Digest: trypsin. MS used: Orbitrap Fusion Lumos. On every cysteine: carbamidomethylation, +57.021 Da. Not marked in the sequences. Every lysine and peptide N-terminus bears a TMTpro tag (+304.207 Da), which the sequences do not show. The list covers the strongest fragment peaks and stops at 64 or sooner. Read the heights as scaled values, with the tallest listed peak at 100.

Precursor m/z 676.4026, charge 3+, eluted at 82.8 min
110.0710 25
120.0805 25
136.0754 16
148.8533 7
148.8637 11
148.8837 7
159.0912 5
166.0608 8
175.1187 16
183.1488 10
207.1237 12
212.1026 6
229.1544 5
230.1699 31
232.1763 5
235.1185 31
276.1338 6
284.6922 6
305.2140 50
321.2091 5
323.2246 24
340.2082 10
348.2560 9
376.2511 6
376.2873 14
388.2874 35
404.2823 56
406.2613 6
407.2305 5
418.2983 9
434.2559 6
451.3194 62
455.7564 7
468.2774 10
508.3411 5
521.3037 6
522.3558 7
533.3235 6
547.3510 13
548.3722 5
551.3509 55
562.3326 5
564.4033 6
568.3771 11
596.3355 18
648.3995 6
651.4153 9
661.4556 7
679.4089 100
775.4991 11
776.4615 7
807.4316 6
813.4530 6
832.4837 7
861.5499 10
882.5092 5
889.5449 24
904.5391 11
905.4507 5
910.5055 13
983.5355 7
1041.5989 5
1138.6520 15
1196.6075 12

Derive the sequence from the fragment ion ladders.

The precursor at m/z 676.4026, charge 3+, has a neutral mass of 2026.186 Da.

y series from the C-terminal end, starting value H2O + H+ (19.018):
y2 229.1544: +210.1366 = a gap that fits L/I + P (order open)
y3 661.4556: +432.3012 = K(+304.21)
y4 775.4991: +114.0435 = N
y5 904.5391: +129.0400 = E
y6 1041.5989: +137.0598 = H
y7 1138.6520: +97.0531 = P
Gap between the last y ion and the whole peptide (MH+): 888.54 = a stretch of undetermined residues

b series, N-terminal end first, starting from the mass of a proton (1.007):
b1 404.2823: +403.2750 = V with the terminal +304.21
b2 551.3509: +147.0686 = F
b3 679.4089: +128.0580 = Q
b4 776.4615: +97.0526 = P
b5 889.5449: +113.0834 = L/I

That gives VFQPLPHENK<gap 210.1366>; these steps do not settle the rest. Mass does not tell L from I, so L stands for either.

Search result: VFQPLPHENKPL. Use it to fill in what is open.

210.1366 = PL (calculated 210.137)
The peptide's calculated mass is 2026.186 Da.

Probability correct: 0.99
Interpreted peaks: 679.4089 [b3] | 404.2823 [b1] | 551.3509 [b2] | 305.2140 [whole tag] | 235.1185 [internal PH] | 120.0805 [immonium F] | 110.0710 [immonium H] | 889.5449 [b5] | 1138.6520 [y7] | 376.2873 [a1] | 910.5055 [internal PHENK] | 547.3510 [internal NK] | 207.1237 [internal PH-CO] | 775.4991 [y4] | 904.5391 [y5] | 861.5499 [a5] | 651.4153 [a3] | 776.4615 [b4] | 661.4556 [y3] | 521.3037 [y6++] | 276.1338 [internal FQ] | 813.4530 [internal HENK] | 229.1544 [y2] | 1041.5989 [y6] | 562.3326 [b7++]